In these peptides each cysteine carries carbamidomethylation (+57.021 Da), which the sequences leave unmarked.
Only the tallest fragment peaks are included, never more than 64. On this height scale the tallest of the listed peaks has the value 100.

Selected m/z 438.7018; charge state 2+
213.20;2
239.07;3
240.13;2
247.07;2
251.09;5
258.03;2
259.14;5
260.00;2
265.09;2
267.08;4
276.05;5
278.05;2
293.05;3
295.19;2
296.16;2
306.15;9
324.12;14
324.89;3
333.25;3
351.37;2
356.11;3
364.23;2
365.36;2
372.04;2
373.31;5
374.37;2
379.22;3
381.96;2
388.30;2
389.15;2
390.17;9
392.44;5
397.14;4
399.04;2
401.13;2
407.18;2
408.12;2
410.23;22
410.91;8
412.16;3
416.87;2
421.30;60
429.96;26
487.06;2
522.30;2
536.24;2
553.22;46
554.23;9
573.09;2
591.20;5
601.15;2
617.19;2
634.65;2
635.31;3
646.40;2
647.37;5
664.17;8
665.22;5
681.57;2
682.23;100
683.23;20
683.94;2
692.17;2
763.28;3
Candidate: GHEYNTR 0.99
Precursor error: +0.5 ppm; Backbone bonds with an ion: 5 of 6; Protein match: Uncharacterized protein YwbO (ywbO, P39598); Location: 103-109; Order taken from the database: T6-R7
Peak annotations:
- 259.14: y2-NH3
- 276.05: y2
- 296.16: a3
- 306.15: b3-H2O
- 324.12: b3
- 390.17: y3
- 410.23: y6++
- 429.96: p-H2O++
- 536.24: y4-NH3
- 553.22: y4
- 554.23: y4 isotope
- 601.15: b5
- 664.17: y5-H2O
- 682.23: y5
- 683.23: y5 isotope

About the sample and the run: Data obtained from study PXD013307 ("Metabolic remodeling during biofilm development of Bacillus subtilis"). Sample species: Bacillus subtilis subsp. subtilis NCIB 3610 = ATCC 6051 = DSM 10. Sample conditions: strain: NCIB 3610; material: pellicle biofilm cells; time: 28 h. Proteins were subjected to digestion with trypsin. The fragments were produced by HCD. Fragment tolerance: 0.5 m/z.